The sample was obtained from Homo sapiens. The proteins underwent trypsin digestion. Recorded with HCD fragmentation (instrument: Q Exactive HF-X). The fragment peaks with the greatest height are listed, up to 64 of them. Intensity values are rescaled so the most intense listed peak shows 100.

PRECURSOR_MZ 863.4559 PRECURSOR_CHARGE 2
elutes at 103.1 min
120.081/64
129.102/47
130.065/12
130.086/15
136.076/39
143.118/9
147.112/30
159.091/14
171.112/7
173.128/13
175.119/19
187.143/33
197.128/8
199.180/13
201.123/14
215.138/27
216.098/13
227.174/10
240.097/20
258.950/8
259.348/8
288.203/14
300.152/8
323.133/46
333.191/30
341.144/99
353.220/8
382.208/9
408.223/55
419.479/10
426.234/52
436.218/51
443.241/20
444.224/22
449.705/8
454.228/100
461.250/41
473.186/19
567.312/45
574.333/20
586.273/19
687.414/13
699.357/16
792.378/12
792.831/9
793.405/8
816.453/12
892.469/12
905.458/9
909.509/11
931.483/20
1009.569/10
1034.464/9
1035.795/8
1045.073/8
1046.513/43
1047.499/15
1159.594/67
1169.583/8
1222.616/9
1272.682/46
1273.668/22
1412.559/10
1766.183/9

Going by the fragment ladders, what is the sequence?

The precursor at m/z 863.4559, charge 2+, has a neutral mass of 1724.897 Da.

Take water plus a proton (19.018) as the start and read the y series from the C-terminus:
y1 147.112: +128.094 = K
y2 333.191: +186.079 = W
y3 461.250: +128.059 = Q
y4 574.333: +113.083 = L/I
y5 687.414: +113.081 = L/I
y6 816.453: +129.039 = E
y7 931.483: +115.030 = D
y8 1046.513: +115.030 = D
y9 1159.594: +113.081 = L/I
y10 1272.682: +113.088 = L/I
Subtracting the last y ion from MH+: 453.22 = a gap, not read here

b series, N-terminal residue first, counted from a proton (1.007):
b ion 240.097: +239.090 = a gap, not read here
b ion 341.144: +101.047 = T
b ion 454.228: +113.084 = L/I
b ion 567.312: +113.084 = L/I

Partial sequence: [239.090 Da]TLLLDDELLQWK. L is written for L/I.

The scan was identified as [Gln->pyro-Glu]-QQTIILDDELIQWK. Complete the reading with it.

[Gln->pyro-Glu]-QQ weighs 239.091, for the gap of 239.090.
The whole peptide comes to 1724.899 Da, against 1724.897 measured.

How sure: 99%
Explained peaks: y1-H2O = 129.102; y1-NH3 = 130.086; y1 = 147.112; imm W = 159.091; internal-TI-CO = 187.143; internal-TI-H2O = 197.128; internal-II-CO = 199.180; internal-TI = 215.138; internal-II = 227.174; b2 = 240.097; b3-H2O = 323.133; y2 = 333.191; b3 = 341.144; a4 = 426.234; b4-H2O = 436.218; y3-H2O = 443.241; y3-NH3 = 444.224; b4 = 454.228; y3 = 461.250; internal-LDDE = 473.186; b5 = 567.312; y4 = 574.333; y5 = 687.414; y6 = 816.453; y7 = 931.483; y8 = 1046.513; y9 = 1159.594; y10 = 1272.682